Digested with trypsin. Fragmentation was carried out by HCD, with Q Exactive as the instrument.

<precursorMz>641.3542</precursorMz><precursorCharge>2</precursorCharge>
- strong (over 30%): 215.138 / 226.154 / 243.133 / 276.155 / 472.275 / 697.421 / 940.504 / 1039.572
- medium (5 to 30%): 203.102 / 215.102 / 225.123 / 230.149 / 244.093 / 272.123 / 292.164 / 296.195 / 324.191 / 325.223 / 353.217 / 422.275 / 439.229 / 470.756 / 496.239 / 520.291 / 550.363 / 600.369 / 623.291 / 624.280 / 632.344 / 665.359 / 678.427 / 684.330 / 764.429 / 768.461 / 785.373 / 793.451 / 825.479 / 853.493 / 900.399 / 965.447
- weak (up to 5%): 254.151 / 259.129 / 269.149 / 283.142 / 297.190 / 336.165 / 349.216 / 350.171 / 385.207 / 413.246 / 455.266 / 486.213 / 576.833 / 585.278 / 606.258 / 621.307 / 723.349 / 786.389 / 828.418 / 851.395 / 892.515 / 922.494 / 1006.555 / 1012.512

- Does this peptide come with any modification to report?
  Negative.

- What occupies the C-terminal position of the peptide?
  Glutamate, i.e. E.

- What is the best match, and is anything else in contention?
  ELVDGAPKPVKE
How sure: confident, 99%

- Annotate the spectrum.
  y2 276.155; y4 472.275; y5 600.369; y6 697.421; y6²⁺ 349.216; y7 768.461; y8 825.479; y8²⁺ 413.246; y9 940.504; y9²⁺ 470.756; y10 1039.572; y10²⁺ 520.291; y11²⁺ 576.833; b2 243.133; b10 1006.555; y2-NH3 259.129; y9-H2O 922.494; b2-H2O 225.123; b3-H2O 324.191; b5-H2O 496.239; a2 215.138; precursor-H2O²⁺ 632.344; internal-VD 215.102; internal-PK 226.154; internal-DGA 244.093; internal-VDG 272.123; internal-APK 297.190; internal-KPV 325.223; internal-LVDG 385.207; internal-PKPV 422.275